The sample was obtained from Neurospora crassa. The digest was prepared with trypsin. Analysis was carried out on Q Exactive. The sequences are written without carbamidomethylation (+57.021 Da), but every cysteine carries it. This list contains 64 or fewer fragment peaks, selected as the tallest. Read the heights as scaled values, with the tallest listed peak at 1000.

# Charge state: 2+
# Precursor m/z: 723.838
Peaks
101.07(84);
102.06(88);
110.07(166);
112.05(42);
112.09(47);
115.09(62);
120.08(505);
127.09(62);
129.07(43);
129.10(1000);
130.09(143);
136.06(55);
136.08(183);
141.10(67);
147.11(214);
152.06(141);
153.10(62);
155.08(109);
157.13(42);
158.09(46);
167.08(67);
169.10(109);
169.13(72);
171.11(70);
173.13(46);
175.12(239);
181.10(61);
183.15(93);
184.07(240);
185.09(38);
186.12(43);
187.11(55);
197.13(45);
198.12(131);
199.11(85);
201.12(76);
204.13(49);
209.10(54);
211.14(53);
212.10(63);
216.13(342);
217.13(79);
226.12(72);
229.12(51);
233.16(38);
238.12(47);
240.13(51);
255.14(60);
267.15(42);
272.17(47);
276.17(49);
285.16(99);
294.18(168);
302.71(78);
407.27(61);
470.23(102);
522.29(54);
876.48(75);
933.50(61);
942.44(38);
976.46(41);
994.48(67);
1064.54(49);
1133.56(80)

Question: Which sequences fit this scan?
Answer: SKS(+79.97)MGPGSLDIFK, firm

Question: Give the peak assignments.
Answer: 120.08 imm. F | 129.10 y1-H2O | 130.09 y1-NH3 | 147.11 y1 | 198.12 b2-H2O | 199.11 b2-NH3 | 212.10 int. GPG | 216.13 b2 | 276.17 y2-H2O | 285.16 b3-H3PO4 | 294.18 y2 | 407.27 y3 | 470.23 int. PGSLD | 522.29 y4 | 876.48 y8 | 933.50 y9 | 942.44 b10-H3PO4 | 1064.54 y10 | 1133.56 y11-H3PO4

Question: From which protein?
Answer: Spc7 kinetochore protein domain-containing protein (NCU03103, Q7SFZ1), residues 50 to 62.

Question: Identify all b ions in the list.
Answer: b2.